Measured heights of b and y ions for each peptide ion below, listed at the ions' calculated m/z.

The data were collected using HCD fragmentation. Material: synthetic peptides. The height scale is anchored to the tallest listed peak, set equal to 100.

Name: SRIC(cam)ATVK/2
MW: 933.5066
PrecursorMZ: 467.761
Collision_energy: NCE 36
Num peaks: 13
147.113 90 y1
244.140 12 b2
246.181 18 y2
259.131 8 b4(2+)
294.650 8 b5(2+)
345.174 16 b6(2+)
357.224 11 b3
517.255 29 b4
578.297 6 y5
588.292 51 b5
689.340 100 b6
691.381 8 y6
788.408 26 b7

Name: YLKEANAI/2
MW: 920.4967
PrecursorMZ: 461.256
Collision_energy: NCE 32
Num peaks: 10
132.102 100 y1
203.139 35 y2
277.155 16 b2
405.250 14 b3
534.292 13 b4
605.329 26 b5
645.357 66 y6
719.372 46 b6
758.441 12 y7
790.409 34 b7

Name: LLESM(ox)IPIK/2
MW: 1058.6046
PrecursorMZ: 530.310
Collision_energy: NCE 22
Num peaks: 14
147.113 3 y1
227.175 52 b2
356.218 7 b3
357.250 12 y3
417.225 3 y7(2+)
470.334 3 y4
473.768 11 y8(2+)
590.285 2 b5
617.369 3 y5
703.370 4 b6
704.401 21 y6
833.444 100 y7
913.506 2 b8
946.528 10 y8

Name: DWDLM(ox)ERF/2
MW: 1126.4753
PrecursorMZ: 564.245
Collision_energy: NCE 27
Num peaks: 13
302.114 31 b2
322.187 4 y2
356.178 1 y5(2+)
417.140 21 b3
451.230 7 y3
481.705 2 b7(2+)
506.731 3 y7(2+)
530.225 3 b4
598.265 22 y4
677.260 1 b5
711.349 27 y5
826.376 100 y6
962.404 2 b7

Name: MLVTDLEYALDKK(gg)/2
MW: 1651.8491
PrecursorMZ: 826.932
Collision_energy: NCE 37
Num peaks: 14
245.132 100 b2
261.156 41 y1
344.200 18 b3
389.251 81 y2
504.278 41 y3
560.275 5 b5
617.362 28 y4
688.399 36 y5
851.462 35 y6
980.505 25 y7
1093.589 16 y8
1208.616 19 y9
1309.663 31 y10
1408.732 6 y11

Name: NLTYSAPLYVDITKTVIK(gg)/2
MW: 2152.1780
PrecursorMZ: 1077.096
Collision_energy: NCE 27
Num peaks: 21
228.134 58 b2
261.156 100 y1
329.182 42 b3
374.240 82 y2
473.308 9 y3
492.245 8 b4
574.356 10 y4
579.277 15 b5
650.314 32 b6
702.451 15 y5
752.443 13 y12(2+)
803.499 26 y6
860.451 6 b8
916.583 14 y7
1031.609 42 y8
1122.583 5 b10
1130.678 42 y9
1293.741 20 y10
1503.878 98 y12
1574.915 12 y13
1661.947 10 y14